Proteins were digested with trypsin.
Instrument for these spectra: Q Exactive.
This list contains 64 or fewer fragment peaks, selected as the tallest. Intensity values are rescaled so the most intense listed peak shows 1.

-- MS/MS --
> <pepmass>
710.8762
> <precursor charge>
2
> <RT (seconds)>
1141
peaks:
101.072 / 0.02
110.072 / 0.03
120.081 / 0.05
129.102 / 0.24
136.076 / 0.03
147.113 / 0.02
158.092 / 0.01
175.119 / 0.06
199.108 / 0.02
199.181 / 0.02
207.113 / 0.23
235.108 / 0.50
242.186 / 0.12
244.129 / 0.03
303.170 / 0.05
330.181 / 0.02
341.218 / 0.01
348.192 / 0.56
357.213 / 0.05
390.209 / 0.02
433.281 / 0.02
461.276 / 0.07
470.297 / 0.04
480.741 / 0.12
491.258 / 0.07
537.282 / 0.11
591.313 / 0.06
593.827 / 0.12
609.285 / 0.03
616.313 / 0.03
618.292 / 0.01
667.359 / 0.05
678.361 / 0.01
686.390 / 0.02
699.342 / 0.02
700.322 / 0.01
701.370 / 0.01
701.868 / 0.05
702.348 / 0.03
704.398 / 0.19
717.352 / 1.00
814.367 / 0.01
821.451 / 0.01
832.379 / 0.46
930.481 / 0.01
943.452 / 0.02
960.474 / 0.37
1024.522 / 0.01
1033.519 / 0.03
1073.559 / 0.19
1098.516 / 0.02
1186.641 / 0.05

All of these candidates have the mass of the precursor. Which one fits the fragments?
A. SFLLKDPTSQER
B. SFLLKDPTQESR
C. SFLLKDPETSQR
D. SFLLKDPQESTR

Choice C (SFLLKDPETSQR). Looking at matched b and y ions, we get 14 for A, 14 for B, 16 for C and 14 for D.

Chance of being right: 99%
Fragment annotation: 101.07 -> imm(Q), 120.08 -> imm(F), 158.09 -> y1-NH3, 175.12 -> y1, 207.11 -> a2, 235.11 -> b2, 242.19 -> int. LK, 244.13 -> int. KD, 330.18 -> b3-H2O, 348.19 -> b3, 357.21 -> int. LKD, 390.21 -> y3, 433.28 -> a4, 461.28 -> b4, 470.30 -> int. LLKD, 480.74 -> y8++, 491.26 -> y4, 537.28 -> y9++, 593.83 -> y10++, 667.36 -> y11++, 686.39 -> b6-H2O, 699.34 -> y6-H2O, 700.32 -> y6-NH3, 701.87 -> precursor-H2O++, 704.40 -> b6, 717.35 -> y6, 814.37 -> y7-H2O, 832.38 -> y7, 943.45 -> y8-NH3, 960.47 -> y8, 1073.56 -> y9, 1186.64 -> y10